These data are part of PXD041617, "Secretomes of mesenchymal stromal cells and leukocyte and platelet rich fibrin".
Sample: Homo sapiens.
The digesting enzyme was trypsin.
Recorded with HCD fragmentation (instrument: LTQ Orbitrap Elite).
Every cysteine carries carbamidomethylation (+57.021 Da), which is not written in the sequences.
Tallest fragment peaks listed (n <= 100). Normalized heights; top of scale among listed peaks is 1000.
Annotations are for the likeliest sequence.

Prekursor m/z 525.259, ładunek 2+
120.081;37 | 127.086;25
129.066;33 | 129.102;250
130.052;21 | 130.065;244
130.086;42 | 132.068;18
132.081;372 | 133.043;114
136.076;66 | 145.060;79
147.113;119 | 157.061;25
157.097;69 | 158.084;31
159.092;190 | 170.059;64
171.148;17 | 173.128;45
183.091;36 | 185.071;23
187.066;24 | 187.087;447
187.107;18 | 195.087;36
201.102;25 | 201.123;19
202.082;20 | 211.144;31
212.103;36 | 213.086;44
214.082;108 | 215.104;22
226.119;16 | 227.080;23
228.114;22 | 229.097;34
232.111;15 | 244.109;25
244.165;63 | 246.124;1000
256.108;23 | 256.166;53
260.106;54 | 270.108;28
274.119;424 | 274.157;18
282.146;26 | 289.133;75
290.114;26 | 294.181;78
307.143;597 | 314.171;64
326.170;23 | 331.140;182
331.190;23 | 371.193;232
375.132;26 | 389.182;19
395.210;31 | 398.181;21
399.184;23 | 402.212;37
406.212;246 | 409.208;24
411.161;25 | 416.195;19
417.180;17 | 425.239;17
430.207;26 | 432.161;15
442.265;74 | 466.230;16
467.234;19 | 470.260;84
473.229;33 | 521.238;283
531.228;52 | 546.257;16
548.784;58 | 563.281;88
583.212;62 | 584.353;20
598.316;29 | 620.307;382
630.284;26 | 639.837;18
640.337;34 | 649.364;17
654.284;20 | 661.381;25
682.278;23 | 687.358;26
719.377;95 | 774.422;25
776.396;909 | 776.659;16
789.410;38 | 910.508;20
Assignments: {"147.11": "y1 +K", "307.14": "y2 +C", "406.21": "y3 +V", "521.24": "y4 +D", "620.31": "y5 +V", "719.38": "y6 +V", "776.40": "y7 +G", "274.12": "b2 +SW", "331.14": "b3 +G", "430.21": "b4 +V", "129.10": "y1-H2O", "130.09": "y1-NH3", "289.13": "y2-H2O", "290.11": "y2-NH3", "389.18": "y3-NH3", "473.23": "y8-NH3++", "256.11": "b2-H2O", "246.12": "a2", "402.21": "a4", "157.10": "int(GV)", "187.11": "int(VD-CO)", "215.10": "int(VD)", "232.11": "int(VC-CO)", "244.11": "int(WG)", "256.17": "int(GVV)", "260.11": "int(VC)", "314.17": "int(VVD)", "371.19": "int(GVVD)", "375.13": "int(DVC)", "133.04": "imm. C(cam)", "159.09": "imm. W"}
Best match: SWGVVDVCK - secure
Elemental formula: C46H72N12O14S; Theoretical neutral mass: 1048.5012 Da; Organism: Homo sapiens; Residues the ladder does not order: S1-W2